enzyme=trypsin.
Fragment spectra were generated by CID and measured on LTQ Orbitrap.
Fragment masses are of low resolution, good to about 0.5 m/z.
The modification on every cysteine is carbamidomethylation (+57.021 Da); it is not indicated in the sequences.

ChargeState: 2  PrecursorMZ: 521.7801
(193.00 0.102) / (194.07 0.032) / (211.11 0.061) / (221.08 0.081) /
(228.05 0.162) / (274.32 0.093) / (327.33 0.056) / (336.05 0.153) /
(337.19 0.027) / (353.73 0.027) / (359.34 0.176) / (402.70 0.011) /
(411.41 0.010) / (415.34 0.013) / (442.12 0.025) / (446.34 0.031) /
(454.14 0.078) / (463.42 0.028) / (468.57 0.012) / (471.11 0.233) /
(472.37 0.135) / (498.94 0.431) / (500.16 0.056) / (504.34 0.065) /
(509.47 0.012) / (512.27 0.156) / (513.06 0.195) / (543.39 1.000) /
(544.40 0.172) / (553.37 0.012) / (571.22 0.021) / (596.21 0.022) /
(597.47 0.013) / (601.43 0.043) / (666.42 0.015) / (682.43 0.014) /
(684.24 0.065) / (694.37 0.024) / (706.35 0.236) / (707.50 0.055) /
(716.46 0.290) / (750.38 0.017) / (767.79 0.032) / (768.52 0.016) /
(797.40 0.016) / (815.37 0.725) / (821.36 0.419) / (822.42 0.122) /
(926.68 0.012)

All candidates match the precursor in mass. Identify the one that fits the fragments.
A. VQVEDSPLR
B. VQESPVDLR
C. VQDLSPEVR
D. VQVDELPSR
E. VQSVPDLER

D. Totals of matched b and y ions: 6 for A, 3 for B, 6 for C, 10 for D and 3 for E.

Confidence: 99%
Interpreted peaks: 359.34 = y3, 472.37 = y4, 601.43 = y5, 716.46 = y6, 815.37 = y7, 228.05 = b2, 327.33 = b3, 442.12 = b4, 571.22 = b5, 684.24 = b6, 463.42 = y8-H2O++, 211.11 = b2-NH3, 543.39 = a5, 513.06 = parent-H2O++